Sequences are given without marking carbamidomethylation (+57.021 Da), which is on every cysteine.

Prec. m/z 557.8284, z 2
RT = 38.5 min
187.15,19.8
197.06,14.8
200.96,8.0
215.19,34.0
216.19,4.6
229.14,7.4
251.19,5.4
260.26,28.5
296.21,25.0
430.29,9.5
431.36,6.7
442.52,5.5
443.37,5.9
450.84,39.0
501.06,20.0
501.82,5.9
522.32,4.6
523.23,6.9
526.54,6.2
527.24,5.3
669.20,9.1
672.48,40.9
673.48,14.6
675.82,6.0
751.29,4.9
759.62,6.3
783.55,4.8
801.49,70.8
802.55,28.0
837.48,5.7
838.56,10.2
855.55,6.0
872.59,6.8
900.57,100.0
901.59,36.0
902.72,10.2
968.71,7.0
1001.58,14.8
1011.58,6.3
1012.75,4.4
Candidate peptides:
  ITVENQGILK - very high
Chemical formula: C49H87N13O16
Monoisotopic mass: 1113.6394 Da
Precursor error: +2.6 ppm
Matched intensity: 79%
What each peak is:
187.15,19.8 "a2"
197.06,14.8 "b2-H2O"
200.96,8.0 "n/a"
215.19,34.0 "b2"
216.19,4.6 "n/a"
229.14,7.4 "n/a"
251.19,5.4 "n/a"
260.26,28.5 "y2"
296.21,25.0 "b3-H2O"
430.29,9.5 "y4"
431.36,6.7 "n/a"
442.52,5.5 "n/a"
443.37,5.9 "b4"
450.84,39.0 "y8(2+)"
501.06,20.0 "n/a"
501.82,5.9 "n/a"
522.32,4.6 "n/a"
523.23,6.9 "n/a"
526.54,6.2 "n/a"
527.24,5.3 "n/a"
669.20,9.1 "n/a"
672.48,40.9 "y6"
673.48,14.6 "y6 isotope"
675.82,6.0 "n/a"
751.29,4.9 "n/a"
759.62,6.3 "n/a"
783.55,4.8 "y7-H2O"
801.49,70.8 "y7"
802.55,28.0 "y7 isotope"
837.48,5.7 "b8-H2O"
838.56,10.2 "b8-NH3"
855.55,6.0 "b8"
872.59,6.8 "n/a"
900.57,100.0 "y8"
901.59,36.0 "y8 isotope"
902.72,10.2 "n/a"
968.71,7.0 "b9"
1001.58,14.8 "y9"
1011.58,6.3 "n/a"
1012.75,4.4 "n/a"

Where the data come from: Origin (species): Sus scrofa domesticus. Recorded for this sample: strain: Pietrain; material: epididymal spermatozoa; health: mature fertile; fraction: gel band 15; extract: SDS extraction, SDS-PAGE in-gel tryptic digest. Proteins were digested with trypsin. Peptides were fragmented with CID and the spectra were recorded on LTQ Orbitrap Velos. Low-resolution MS/MS; allow 0.5 m/z on fragment masses.